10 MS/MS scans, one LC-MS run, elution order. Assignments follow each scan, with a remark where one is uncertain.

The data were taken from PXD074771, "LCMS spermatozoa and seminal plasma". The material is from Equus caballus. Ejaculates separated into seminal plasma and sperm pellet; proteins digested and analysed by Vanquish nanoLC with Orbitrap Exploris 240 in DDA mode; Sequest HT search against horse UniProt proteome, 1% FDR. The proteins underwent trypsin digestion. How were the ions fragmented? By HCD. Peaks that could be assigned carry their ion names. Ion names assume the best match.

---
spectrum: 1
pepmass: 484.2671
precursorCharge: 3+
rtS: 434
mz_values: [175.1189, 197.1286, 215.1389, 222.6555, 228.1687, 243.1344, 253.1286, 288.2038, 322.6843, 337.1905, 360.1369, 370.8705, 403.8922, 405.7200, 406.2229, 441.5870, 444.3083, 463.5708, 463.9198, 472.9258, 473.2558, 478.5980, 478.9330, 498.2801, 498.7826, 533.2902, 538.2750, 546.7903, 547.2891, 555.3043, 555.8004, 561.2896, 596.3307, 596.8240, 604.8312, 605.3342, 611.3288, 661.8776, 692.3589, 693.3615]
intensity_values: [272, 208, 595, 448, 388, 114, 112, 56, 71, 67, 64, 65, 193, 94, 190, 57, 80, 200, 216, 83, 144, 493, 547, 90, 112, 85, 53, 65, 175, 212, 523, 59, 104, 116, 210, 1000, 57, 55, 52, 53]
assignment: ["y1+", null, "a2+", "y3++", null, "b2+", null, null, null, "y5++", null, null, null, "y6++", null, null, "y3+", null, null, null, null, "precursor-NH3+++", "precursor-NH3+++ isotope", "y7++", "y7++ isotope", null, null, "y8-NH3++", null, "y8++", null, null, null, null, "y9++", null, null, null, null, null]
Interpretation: EIVNK[+57.0215]HNDLRR
Certainty: likely

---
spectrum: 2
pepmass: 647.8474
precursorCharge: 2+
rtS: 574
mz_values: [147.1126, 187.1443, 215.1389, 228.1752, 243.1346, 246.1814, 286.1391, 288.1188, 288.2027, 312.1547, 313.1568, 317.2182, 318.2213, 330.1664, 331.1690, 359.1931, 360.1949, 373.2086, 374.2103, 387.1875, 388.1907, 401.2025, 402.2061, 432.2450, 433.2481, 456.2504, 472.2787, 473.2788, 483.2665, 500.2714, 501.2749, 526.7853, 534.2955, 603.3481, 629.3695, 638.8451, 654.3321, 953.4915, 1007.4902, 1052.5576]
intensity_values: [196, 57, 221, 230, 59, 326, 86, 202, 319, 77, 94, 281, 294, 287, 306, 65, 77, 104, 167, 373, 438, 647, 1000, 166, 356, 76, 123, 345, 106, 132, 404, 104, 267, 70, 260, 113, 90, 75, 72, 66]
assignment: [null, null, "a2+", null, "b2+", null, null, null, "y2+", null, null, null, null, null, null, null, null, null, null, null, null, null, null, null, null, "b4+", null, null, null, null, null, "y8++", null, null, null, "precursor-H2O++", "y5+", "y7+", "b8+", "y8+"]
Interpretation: EIVNK[+57.0215]HNDLR
Certainty: possible

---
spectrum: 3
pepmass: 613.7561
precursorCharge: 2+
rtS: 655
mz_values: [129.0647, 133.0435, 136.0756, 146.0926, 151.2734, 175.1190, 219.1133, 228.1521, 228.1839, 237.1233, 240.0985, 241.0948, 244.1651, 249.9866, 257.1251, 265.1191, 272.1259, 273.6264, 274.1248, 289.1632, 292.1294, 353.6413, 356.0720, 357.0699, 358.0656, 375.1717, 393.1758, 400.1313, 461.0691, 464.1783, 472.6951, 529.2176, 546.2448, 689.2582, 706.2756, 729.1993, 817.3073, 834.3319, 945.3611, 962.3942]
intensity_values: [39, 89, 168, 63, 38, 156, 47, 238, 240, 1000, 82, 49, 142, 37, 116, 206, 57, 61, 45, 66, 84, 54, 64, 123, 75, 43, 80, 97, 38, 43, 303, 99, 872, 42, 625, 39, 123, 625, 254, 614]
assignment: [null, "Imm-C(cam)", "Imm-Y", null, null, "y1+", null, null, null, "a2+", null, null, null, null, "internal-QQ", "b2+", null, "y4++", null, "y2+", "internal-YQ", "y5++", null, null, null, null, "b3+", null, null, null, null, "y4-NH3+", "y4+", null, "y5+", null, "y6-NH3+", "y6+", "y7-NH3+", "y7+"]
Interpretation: TYQQC[+57.0215]PC[+57.0215]NR
Certainty: confident

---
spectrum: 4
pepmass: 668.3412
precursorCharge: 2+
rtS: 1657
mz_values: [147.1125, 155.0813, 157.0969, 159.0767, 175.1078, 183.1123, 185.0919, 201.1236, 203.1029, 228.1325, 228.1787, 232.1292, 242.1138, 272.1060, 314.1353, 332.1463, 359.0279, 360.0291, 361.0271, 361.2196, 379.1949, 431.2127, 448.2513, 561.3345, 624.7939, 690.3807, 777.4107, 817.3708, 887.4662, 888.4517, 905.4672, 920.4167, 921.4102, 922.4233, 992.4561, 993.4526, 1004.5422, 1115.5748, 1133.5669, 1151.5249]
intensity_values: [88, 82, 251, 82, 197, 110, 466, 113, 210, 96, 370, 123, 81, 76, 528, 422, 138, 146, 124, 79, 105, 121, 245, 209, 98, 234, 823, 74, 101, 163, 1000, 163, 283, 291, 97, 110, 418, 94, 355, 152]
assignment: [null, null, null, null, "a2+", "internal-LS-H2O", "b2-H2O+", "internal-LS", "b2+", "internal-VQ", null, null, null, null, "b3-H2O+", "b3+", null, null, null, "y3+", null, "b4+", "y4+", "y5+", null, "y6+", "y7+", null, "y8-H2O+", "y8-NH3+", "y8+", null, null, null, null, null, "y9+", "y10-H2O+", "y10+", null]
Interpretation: TTEVQSELSSVR
Certainty: confident

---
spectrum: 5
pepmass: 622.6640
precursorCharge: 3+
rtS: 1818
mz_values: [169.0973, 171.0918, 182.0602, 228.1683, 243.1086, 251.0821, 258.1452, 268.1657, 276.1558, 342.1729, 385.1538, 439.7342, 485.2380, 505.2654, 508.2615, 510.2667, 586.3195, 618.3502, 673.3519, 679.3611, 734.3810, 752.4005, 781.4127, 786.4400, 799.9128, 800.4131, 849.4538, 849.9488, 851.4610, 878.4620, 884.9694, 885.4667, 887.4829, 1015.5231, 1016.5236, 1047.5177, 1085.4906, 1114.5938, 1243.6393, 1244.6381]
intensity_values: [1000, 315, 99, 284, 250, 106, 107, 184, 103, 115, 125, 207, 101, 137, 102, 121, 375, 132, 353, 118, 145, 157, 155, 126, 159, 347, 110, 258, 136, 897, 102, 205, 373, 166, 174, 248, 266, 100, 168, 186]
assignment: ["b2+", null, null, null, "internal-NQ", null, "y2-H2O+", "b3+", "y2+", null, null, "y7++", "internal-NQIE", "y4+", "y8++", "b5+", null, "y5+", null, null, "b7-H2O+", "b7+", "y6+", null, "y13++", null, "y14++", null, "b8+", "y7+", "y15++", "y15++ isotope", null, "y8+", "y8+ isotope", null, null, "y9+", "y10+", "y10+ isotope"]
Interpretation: PAVNQIEVHPYLTQEK
Certainty: confident

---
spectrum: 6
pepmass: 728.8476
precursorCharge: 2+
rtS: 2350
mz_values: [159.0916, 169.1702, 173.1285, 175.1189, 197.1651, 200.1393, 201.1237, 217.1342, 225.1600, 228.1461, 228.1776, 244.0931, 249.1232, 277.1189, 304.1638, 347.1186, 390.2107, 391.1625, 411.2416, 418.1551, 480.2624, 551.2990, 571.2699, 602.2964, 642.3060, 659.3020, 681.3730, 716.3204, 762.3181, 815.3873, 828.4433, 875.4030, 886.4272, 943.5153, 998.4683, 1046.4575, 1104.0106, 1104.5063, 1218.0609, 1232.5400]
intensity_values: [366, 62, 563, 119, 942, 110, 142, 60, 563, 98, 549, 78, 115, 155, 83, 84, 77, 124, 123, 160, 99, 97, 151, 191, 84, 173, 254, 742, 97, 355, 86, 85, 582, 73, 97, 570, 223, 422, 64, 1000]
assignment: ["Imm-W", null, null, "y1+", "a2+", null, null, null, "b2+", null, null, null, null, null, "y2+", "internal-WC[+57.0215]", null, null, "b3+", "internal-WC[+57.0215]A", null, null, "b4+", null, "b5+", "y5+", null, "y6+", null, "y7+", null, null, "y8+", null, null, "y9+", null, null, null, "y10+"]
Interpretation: [+26.0157]-VVWC[+57.0215]AVGPEEER
Certainty: probable

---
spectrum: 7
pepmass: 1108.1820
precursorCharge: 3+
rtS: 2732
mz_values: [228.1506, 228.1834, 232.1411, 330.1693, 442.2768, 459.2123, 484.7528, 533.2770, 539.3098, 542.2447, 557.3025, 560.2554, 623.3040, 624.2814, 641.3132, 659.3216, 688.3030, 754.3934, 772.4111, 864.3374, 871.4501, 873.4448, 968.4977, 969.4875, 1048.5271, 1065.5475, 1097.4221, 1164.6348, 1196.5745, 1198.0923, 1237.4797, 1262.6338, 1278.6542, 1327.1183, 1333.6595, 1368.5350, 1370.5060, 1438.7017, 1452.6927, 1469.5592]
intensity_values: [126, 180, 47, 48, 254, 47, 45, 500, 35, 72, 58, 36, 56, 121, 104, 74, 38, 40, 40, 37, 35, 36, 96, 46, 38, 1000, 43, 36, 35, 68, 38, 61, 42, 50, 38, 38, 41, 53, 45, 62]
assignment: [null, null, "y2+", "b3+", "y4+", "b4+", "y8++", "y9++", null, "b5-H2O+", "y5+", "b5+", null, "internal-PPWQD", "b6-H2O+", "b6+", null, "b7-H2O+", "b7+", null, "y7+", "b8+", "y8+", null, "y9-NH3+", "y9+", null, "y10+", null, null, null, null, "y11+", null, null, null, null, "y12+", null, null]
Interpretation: TVEETVITM[+15.9949]TC[+57.0215]C[+57.0215]QSNLC[+57.0215]NVPPWQDPLGR picked at isotope +1
Certainty: probable

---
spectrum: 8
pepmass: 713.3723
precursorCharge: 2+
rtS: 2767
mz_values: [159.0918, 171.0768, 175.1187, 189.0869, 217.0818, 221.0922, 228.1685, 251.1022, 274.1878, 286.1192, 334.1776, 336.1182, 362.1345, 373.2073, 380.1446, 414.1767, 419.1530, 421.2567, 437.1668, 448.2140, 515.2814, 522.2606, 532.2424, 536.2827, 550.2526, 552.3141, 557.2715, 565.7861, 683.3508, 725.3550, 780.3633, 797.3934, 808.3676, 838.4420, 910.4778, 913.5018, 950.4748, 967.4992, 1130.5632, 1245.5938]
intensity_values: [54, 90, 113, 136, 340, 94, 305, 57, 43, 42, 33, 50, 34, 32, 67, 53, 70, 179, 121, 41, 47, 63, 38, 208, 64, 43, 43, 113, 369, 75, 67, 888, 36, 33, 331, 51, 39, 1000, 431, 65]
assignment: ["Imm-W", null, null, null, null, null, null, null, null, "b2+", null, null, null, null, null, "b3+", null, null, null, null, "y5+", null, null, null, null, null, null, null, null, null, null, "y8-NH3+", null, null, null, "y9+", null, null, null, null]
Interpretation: [+27.9949]-WAQVVLADPEAAK
Certainty: unlikely

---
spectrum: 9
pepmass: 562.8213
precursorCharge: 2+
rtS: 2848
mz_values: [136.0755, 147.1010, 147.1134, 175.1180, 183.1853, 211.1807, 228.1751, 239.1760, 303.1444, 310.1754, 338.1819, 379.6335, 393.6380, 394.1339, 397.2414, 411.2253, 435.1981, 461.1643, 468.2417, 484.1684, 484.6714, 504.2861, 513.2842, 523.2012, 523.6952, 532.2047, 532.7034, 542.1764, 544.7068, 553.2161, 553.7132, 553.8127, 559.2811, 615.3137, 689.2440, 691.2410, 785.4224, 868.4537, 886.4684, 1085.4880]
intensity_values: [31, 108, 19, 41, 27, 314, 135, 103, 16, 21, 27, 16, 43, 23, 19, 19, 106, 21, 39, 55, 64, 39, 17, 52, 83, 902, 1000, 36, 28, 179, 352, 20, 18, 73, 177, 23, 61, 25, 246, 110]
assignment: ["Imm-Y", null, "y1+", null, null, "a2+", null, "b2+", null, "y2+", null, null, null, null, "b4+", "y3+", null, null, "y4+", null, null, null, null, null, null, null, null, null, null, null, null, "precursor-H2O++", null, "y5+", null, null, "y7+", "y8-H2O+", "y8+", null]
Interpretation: [+26.0157]-VLTGIFGTYK
Certainty: probable

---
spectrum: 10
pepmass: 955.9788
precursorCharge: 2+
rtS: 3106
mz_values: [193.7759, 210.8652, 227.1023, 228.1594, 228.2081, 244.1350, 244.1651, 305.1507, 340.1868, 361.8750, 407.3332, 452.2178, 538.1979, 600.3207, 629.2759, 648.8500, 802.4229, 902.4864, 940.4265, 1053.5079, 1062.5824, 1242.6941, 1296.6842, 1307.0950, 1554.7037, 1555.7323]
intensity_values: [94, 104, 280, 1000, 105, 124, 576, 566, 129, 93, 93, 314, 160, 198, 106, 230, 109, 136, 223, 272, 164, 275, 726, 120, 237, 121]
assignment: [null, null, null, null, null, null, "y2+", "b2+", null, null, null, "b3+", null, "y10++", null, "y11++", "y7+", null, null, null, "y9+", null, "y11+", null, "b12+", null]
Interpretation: [+27.9949]-YLFYPHFLC[+57.0215]GIDLPK
Certainty: probable